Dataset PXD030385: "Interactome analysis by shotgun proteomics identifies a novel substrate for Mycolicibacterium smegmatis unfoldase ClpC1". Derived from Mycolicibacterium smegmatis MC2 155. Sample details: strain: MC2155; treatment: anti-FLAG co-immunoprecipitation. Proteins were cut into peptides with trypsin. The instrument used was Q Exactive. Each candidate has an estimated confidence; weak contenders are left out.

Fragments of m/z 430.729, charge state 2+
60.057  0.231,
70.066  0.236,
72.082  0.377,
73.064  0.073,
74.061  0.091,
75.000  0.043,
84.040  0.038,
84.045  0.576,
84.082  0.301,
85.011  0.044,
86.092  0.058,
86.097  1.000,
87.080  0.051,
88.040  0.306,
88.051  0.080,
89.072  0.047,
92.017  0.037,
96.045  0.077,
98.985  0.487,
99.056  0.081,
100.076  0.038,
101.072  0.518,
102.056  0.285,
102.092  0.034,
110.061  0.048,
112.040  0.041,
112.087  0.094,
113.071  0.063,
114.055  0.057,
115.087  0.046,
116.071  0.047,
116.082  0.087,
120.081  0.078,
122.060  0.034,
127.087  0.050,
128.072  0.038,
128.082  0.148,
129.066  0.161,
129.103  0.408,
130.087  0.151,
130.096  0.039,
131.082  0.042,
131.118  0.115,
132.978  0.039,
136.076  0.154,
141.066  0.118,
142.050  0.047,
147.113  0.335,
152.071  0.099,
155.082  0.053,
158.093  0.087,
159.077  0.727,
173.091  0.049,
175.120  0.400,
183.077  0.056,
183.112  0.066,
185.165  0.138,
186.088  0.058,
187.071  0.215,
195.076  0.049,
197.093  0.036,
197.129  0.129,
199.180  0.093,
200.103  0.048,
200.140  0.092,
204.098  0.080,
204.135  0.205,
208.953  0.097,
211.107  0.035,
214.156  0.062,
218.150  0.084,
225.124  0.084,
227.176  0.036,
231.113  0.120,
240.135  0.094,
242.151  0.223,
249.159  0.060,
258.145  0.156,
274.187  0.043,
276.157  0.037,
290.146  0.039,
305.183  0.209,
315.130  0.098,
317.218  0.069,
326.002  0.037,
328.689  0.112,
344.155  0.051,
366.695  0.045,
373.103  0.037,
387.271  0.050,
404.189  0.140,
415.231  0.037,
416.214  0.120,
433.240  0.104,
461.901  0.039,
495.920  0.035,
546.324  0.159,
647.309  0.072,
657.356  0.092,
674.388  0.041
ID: DAQIQSAK
Conf.: 0.99
Competing matches: -
Formula: C35H61N11O14
Calculated mass: 859.4399 Da
Intensity explained: 44%
Cleavages seen: 6 of 7
Protein: Spfh domain/band 7 family protein, putative (MSMEG_1517, A0QSL1)
Order not shown by the fragments: D1-A2
Matched peaks:
147.11: y1
218.15: y2
305.18: y3
433.24: y4
546.32: y5
674.39: y6
187.07: b2
315.13: b3
129.10: y1-H2O
130.09: y1-NH3
200.14: y2-H2O
415.23: y4-H2O
416.21: y4-NH3
657.36: y6-NH3
328.69: y6-H2O²⁺
88.04: a1
159.08: a2
84.05: immonium Q-NH3
84.08: immonium K-NH3
86.10: immonium L/I
101.07: immonium Q